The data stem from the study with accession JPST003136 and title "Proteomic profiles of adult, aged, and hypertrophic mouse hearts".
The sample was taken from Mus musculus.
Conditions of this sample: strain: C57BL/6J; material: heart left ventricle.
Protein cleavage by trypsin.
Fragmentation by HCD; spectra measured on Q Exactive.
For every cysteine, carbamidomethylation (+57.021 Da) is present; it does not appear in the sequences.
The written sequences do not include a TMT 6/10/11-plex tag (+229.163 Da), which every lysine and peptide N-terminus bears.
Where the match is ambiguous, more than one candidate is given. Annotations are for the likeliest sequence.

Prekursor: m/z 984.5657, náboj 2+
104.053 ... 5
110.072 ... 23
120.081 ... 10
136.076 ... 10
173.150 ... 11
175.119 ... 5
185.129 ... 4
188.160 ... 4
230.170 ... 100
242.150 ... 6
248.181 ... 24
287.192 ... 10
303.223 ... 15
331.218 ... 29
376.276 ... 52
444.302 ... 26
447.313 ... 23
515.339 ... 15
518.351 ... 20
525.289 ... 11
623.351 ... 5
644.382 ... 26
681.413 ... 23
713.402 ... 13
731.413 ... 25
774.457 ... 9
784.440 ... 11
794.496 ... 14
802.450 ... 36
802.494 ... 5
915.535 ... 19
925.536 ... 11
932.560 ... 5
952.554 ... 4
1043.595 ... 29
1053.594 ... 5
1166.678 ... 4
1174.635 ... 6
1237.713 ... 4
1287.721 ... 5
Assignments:
imm. M: 104.053
imm. Y: 136.076
LA internal: 185.129
tag ion: 230.170
LQ internal: 242.150
a1: 303.223
b1: 331.218
y1: 376.276
b2: 444.302
y2: 447.313
b3: 515.339
y3: 518.351
b4: 644.382
y4: 681.413
b5-H2O: 713.402
b5: 731.413
a6: 774.457
b6-H2O: 784.440
y5: 794.496
b6: 802.450
b7: 915.535
y6: 925.536
b8: 1043.595
y7: 1053.594
y8: 1166.678
b9: 1174.635
y9: 1237.713
b10: 1287.721
Proposed sequence: TLAESALQMLYAAK
Conf.: very strong, 99%
Elemental formula: C83[13C]8H152N18[15N]2O25S; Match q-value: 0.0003; Protein match: Talin-2 (Tln2, Q71LX4); Observed mass: 1967.117 Da; Order not fixed by the main ion series: none